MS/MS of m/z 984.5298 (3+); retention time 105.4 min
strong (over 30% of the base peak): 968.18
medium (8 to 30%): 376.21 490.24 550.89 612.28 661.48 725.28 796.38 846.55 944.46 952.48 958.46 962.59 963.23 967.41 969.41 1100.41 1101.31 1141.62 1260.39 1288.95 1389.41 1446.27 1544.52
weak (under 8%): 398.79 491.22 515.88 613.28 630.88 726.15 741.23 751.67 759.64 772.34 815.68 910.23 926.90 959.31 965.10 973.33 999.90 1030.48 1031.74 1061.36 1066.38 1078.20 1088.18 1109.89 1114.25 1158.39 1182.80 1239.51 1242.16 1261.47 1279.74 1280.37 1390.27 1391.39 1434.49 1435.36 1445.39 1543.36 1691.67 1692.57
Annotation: 376.21: y1 +K[TMT6plex], 741.23: y4 +EHV, 1100.41: y7 +PFD, 550.89: y7++, 1260.39: y8 +C[Carbamidomethyl], 630.88: y8++, 1389.41: y9 +Q[Deamidated], 815.68: y11++ +LQ, 725.28: b5, 796.38: b6 +A, 1030.48: b8 +FS, 1158.39: b9 +Q, 661.48: b10++ +Y, 1691.67: b13 +LQQ[Deamidated], 846.55: b13++, 1288.95: b20++, 952.48: y13-H2O++, 1141.62: b9-NH3, 612.28: y3 or b4, 726.15: b5 isotope, 1101.31: y7 isotope, 1261.47: y8 isotope, 1390.27: y9 isotope, 1692.57: b13 isotope
Candidate peptides:
- [TMT6plex]-GLVLIAFSQYLQQ[Deamidated]C[Carbamidomethyl]PFDEHVK[TMT6plex] - moderate
- [TMT6plex]-GLVLIAFSQYLQ[Deamidated]QC[Carbamidomethyl]PFDEHVK[TMT6plex] - very weak
Protein's organism: Bos taurus; Precursor neutral mass: 2950.568 Da

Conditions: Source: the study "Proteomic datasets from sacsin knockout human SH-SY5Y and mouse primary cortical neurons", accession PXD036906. Origin (species): Mus musculus. Peptides were produced with trypsin as the protease. Dissociation method: CID. Expect fragment mass errors of up to 0.5 m/z.